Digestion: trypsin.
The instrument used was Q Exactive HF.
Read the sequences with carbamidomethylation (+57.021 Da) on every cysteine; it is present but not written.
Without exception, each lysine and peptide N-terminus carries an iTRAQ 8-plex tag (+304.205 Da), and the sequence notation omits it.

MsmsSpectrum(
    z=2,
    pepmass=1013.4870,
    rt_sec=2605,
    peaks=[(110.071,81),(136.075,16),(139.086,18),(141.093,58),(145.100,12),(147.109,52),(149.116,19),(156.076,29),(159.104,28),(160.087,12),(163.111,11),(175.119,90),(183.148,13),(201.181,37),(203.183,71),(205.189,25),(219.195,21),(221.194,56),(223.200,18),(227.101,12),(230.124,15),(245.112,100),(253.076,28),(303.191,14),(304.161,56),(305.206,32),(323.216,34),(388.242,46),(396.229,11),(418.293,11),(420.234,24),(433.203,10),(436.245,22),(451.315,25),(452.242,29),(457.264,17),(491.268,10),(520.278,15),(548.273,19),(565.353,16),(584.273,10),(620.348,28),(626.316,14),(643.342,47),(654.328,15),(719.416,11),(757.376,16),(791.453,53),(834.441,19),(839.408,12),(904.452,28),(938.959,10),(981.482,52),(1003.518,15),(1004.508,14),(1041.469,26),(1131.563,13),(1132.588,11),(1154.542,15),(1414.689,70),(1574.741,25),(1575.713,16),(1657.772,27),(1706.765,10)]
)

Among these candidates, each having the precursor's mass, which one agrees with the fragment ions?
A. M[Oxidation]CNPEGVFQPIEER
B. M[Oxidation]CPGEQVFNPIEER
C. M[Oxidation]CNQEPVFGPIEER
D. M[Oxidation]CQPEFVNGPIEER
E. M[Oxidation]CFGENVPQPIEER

(B)

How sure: high, 99%
Explained peaks: 175.119 y1, 304.161 y2, 433.203 y3, 452.242 b1, 584.273 a2, 626.316 y5-NH3, 643.342 y5, 757.376 y6, 904.452 y7, 981.482 precursor-CH4SO^2, 1003.518 y8, 1131.563 y9, 1414.689 y12, 1574.741 y13